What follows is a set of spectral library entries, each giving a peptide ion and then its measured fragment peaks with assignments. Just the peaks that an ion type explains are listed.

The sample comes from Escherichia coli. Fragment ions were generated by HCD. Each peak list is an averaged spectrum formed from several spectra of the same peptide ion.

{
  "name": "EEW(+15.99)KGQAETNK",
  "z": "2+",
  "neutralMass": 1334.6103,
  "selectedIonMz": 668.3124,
  "moz": [129.10,747.36,659.31,875.46,539.27,362.20,261.16,147.11,231.10,562.28,259.09,241.08,331.18,130.09,159.09,530.26,1077.52,102.06,730.34,244.13,443.16,438.23,491.24,729.35,594.78,690.34,345.18,461.17,216.10,101.07,201.09],
  "ab": [100,78,69,33,33,25,25,24,21,16,15,14,13,11,11,11,9,9,8,8,8,7,7,6,6,5,4,4,4,3,3],
  "ann": ["y1-H2O","y7","parent-H2O++","y8","y9++","y3","y2","y1","a2","y5","b2","b2-H2O","W(+15.99)K internal","y1-NH3","W immonium","y9-H2O++","y9","a1","y7-NH3","y2-NH3","b3-H2O","y8++","y4","y7-H2O","y10-H2O++","y6","y3-NH3","b3","TN internal","Q immonium","AE internal"]
}
Conf.: secure, 99%

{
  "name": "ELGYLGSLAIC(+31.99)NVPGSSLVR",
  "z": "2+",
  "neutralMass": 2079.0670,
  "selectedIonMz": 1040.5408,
  "moz": [715.41,928.52,175.12,445.21,300.16,463.22,814.48,435.22,215.14,225.12,886.47,243.13,615.32,558.29,702.35,698.38,904.48,254.15,618.36,329.18,474.30,720.36,282.15],
  "ab": [100,15,13,13,12,11,11,10,9,8,8,8,7,7,7,6,5,5,4,3,3,3,3],
  "ann": ["y7","y9","y1","b4-H2O","b3","b4","y8","a4","a2","b2-H2O","b9-H2O","b2","b6-H2O","b5-H2O","b7-H2O","y7-NH3","b9","VPG internal","y6","GSLA internal","y4","b7","b3-H2O"]
}
Conf.: secure, 99%

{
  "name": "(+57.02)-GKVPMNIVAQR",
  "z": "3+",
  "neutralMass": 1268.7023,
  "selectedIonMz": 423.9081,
  "moz": [374.21,473.28,175.12,342.21,104.05,684.35,343.14,226.12,586.37,439.27,700.41,570.31,303.18,286.15,797.43,325.19,357.19,101.07,667.32,200.10,422.24,243.15,158.09,342.68],
  "ab": [100,96,42,37,27,26,16,16,15,12,11,10,9,9,9,9,7,7,6,6,6,6,5,5],
  "ann": ["y3","y4","y1","b3","M immonium","b6","PMN internal","b2-NH3","y5","b4","y6","b5","y2","y2-NH3","b7","b3-NH3","y3-NH3","Q immonium","b6-NH3","AQ internal","b4-NH3","b2","y1-NH3","b6++"]
}
Conf.: probable, 90%
Next best: GK(+57.02)VPMNIVAQR [outside chance, 5%]